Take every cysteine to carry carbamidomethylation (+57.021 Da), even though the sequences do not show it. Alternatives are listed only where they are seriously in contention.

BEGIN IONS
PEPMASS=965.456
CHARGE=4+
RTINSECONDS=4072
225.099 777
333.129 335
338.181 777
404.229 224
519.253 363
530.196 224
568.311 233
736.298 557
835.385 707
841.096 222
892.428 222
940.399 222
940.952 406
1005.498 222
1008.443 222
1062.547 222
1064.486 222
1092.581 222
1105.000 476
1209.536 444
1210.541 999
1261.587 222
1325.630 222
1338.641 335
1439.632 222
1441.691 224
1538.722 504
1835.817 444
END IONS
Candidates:
1) SHLPLSPCEHGWVYDTPGSSIVTEFNLVCGDAWK (90%)
Modifications: only the fixed ones
Formula: C173H252N44O53S2
Theoretical neutral mass: 3857.7818 Da
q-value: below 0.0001
Peak labels: 225.099 b2, 338.181 b3, 404.229 y3, 519.253 y4, 736.298 y6, 835.385 y7, 892.428 b8, 1008.443 b18-H2O^2, 1325.630 b24^2, 1338.641 y11, 1538.722 y13

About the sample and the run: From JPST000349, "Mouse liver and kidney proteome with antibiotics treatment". Origin (species): Mus musculus. Liver and kidney membrane fractions (crude and plasma membrane), digested and analysed on a TripleTOF 5600 in information-dependent acquisition mode. Cleavage enzyme: trypsin. Measured on TripleTOF 5600.